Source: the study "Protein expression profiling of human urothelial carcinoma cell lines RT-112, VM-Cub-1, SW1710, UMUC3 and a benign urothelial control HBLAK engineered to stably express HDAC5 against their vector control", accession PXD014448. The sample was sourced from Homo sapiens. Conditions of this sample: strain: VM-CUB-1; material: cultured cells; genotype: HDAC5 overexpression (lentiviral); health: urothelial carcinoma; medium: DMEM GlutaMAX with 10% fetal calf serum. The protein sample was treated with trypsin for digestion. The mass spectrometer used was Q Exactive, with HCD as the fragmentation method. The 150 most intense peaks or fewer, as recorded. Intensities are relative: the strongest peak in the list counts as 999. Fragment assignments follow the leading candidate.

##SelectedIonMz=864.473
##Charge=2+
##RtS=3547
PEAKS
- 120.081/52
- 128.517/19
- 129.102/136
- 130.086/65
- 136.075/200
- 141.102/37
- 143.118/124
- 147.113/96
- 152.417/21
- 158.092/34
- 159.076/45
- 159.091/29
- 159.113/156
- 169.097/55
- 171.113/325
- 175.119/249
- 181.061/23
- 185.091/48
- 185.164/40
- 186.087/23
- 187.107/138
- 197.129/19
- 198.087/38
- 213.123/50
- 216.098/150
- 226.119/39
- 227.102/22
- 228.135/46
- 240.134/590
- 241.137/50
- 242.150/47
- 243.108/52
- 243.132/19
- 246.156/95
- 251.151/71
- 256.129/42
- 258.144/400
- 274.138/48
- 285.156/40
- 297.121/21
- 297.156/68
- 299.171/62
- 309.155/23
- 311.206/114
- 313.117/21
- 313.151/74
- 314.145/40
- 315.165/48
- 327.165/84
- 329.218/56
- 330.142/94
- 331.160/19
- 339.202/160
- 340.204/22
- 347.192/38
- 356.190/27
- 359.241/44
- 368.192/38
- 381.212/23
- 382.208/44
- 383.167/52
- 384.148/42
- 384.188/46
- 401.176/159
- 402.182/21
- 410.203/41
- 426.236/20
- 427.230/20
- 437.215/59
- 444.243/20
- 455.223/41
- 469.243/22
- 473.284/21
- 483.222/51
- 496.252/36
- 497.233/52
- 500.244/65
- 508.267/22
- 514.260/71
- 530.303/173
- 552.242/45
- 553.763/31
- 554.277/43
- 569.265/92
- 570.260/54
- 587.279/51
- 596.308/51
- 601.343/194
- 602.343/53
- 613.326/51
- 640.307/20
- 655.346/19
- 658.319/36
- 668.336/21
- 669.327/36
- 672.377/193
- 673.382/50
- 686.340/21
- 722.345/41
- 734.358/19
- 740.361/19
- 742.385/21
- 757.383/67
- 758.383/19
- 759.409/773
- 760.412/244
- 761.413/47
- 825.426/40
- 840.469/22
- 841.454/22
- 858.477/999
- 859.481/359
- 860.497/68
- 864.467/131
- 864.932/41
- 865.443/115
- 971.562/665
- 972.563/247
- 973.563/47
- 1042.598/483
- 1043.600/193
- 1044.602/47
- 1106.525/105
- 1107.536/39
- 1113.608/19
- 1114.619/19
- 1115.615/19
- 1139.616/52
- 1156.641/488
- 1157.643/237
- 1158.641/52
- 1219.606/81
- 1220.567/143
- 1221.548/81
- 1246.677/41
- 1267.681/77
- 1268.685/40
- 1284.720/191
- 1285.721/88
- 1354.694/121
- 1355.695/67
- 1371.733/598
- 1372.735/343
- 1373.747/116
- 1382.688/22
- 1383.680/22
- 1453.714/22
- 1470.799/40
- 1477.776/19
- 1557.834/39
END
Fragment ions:
mz,ion
175.119,y1+ +R
246.156,y2+ +A
359.241,y3+ +I
473.284,y4+ +N
530.303,y5+ +G
601.343,y6+ +A
672.377,y7+ +A
759.409,y8+ +S
858.477,y9+ +V
971.562,y10+ +I
1042.598,y11+ +A
1156.641,y12+ +N
1371.733,y14+ +SQ
1470.799,y15+ +V
1557.834,y16+ +S
171.113,b2+ +VA
258.144,b3+ +S
444.243,b5+ +VS
686.340,b7+ +QN
757.383,b8+ +A
158.092,y1-NH3+
655.346,y7-NH3+
742.385,y8-NH3+
840.469,y9-H2O+
841.454,y9-NH3+
1139.616,y12-NH3+
1267.681,y13-NH3+
1354.694,y14-NH3+
240.134,b3-H2O+
339.202,b4-H2O+
426.236,b5-H2O+
668.336,b7-H2O+
740.361,b8-NH3+
143.118,a2+
864.467,precursor++
159.076,internal AS
159.113,internal SV-CO
169.097,internal SV-H2O
186.087,internal NA
187.107,internal SV
198.087,internal SQ-H2O
216.098,internal SQ
228.135,internal NI
243.108,internal QN
256.129,internal SVS-H2O
274.138,internal SVS
285.156,internal GNI
297.156,internal VSQ-H2O
299.171,internal NAI
314.145,internal QNA
315.165,internal VSQ
330.142,internal SQN
356.190,internal AGNI
401.176,internal SQNA
427.230,internal QNAI
241.137,b3-H2O+ M+1
340.204,b4-H2O+ M+1
402.182,internal SQNA M+1
602.343,y6+ M+1
673.382,y7+ M+1
758.383,b8+ M+1
760.412,y8+ M+1
761.413,y8+ M+2
859.481,y9+ M+1
972.563,y10+ M+1
973.563,y10+ M+2
1043.600,y11+ M+1
1044.602,y11+ M+2
1157.643,y12+ M+1
1158.641,y12+ M+2
1268.685,y13-NH3+ M+1
1355.695,y14-NH3+ M+1
1372.735,y14+ M+1
1373.747,y14+ M+2
Candidate: VASVSQNAIVSAAGNIAR (0.99)
Modified residues: none
Chemical formula: C72H126N24O25
Share of listed intensity explained: 74%
Cleavages seen: 16 of 17
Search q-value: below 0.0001
Protein match: Nuclear pore complex protein Nup155 (NUP155, O75694)
Position in protein: 315-332
Neutral mass: 1726.931 Da
Order taken from the database: V1-A2